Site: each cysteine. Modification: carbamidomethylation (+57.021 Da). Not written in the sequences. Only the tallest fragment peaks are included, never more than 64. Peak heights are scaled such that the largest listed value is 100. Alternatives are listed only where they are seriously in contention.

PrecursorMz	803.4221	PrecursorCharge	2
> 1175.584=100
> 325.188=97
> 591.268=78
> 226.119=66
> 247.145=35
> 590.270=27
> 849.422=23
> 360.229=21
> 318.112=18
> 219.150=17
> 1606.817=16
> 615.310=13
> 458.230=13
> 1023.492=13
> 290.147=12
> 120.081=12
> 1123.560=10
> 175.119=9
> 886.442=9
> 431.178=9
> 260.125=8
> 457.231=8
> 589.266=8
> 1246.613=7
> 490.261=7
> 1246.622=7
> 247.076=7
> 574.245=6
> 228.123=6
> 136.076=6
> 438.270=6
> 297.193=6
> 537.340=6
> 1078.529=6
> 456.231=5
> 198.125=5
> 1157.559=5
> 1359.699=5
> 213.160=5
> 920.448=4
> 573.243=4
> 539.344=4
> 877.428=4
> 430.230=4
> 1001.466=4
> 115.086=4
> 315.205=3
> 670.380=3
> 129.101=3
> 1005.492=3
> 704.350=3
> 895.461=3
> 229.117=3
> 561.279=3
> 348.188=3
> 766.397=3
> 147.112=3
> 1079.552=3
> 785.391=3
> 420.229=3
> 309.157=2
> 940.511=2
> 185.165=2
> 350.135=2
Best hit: FVLAPGTAPHPLDDR - 99%
Calculated monoisotopic mass: 1604.8311 Da; Precursor mass error: -0.9 ppm; Share of listed intensity explained: 41%; From protein: mannose-6-phosphate isomerase (manA, A0ABY3Z648); Protein's organism: Streptomyces rimosus; Observed mass: 1604.830 Da; Order not fixed by the main ion series: F1-V2, G6-A8, P9-H10, P11-D13
Assigned peaks: [(120.081, "F immonium"), (175.119, "y1"), (219.150, "a2"), (226.119, "int(APG)"), (247.145, "b2"), (290.147, "y2"), (360.229, "b3"), (561.279, "int(PGTAPH)"), (615.310, "y5"), (849.422, "y7"), (1078.529, "y10"), (1175.584, "y11"), (1246.613, "y12"), (1359.699, "y13")]

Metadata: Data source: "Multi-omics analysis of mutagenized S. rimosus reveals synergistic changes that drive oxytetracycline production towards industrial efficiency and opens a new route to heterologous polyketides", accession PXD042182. Species of origin: Streptomyces rimosus subsp. rimosus. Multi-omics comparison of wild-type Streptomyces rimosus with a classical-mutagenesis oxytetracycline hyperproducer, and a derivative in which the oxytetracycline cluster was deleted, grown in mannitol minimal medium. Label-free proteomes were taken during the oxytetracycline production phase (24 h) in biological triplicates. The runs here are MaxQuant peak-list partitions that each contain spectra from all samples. Experimental condition: material: cells. The protease here was trypsin. Mass spectrometer used: Q Exactive HF. The peak lists were processed by MaxQuant, which moves fragments of known charge to their 1+ m/z.